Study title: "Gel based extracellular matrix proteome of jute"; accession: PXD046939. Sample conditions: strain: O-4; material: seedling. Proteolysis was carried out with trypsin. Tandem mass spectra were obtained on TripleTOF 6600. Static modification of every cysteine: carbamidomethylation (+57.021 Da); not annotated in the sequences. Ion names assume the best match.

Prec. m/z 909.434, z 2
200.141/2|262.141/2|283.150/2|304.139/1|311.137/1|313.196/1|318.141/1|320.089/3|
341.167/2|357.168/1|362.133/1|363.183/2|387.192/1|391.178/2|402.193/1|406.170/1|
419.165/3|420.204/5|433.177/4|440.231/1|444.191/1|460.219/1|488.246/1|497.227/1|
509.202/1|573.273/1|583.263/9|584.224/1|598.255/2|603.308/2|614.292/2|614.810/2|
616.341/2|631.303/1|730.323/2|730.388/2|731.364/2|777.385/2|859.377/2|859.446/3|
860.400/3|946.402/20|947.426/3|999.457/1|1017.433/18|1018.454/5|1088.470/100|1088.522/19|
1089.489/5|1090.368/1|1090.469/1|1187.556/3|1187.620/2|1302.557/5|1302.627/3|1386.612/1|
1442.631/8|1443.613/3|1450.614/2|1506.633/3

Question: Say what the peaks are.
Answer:
1088.470 → y10
946.402 → y8
1088.522 → b11
1017.433 → y9
583.263 → y5
1442.631 → y14-CH4SO
420.204 → y4
1302.557 → y12
1089.489 → y10 iso1
433.177 → IGM[Oxidation]D internal
1506.633 → y14
1443.613 → y14-CH4SO iso1
1187.556 → y11
320.089 → GM[Oxidation]D internal
730.388 → b7
730.323 → y6
603.308 → a6
262.141 → y2
859.377 → y7
363.183 → y3
318.141 → IGM[Oxidation] internal
999.457 → y9-H2O
311.137 → FY internal
362.133 → M[Oxidation]DV internal
402.193 → y4-H2O
357.168 → DVAA internal
631.303 → b6

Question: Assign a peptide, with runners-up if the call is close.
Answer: VVIGM[Oxidation]DVAASEFYGTDK 99%

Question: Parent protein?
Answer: phosphopyruvate hydratase (COLO4_29824, A0A1R3HD25), residues 246 to 262.

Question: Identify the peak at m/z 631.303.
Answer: m/z 631.303 = b6; the first 6 residues (VVIGMD), charge 1+.

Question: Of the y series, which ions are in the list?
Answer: y2, y3, y4, y5, y6, y7, y8, y9, y10, y11, y12 and y14.

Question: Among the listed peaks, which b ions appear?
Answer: b6, b7 and b11.